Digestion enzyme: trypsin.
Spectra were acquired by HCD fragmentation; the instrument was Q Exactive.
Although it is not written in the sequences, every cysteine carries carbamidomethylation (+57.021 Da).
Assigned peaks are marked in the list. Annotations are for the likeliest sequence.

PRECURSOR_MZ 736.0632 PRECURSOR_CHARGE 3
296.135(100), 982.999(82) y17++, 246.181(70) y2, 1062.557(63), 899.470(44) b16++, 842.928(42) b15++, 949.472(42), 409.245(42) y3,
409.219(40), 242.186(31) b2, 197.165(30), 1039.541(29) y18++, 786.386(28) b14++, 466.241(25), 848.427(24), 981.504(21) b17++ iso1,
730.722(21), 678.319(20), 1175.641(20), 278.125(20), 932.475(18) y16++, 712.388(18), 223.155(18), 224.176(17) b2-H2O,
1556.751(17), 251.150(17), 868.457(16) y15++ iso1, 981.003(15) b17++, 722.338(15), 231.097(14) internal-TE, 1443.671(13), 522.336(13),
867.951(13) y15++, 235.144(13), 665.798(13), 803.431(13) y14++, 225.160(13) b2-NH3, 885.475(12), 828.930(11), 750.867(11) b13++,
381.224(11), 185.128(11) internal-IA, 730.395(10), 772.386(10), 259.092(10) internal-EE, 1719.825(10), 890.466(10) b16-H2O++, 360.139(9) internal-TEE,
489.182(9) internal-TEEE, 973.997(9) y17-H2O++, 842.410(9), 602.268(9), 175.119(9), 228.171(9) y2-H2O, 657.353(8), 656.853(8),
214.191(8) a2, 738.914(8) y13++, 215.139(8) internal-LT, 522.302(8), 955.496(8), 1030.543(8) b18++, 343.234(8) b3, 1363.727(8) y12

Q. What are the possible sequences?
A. KLTEEEIASNRDNALLYVK
Assignment confidence: firm

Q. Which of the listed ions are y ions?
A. y2, y3, y12, y13, y14, y15, y16, y17 and y18.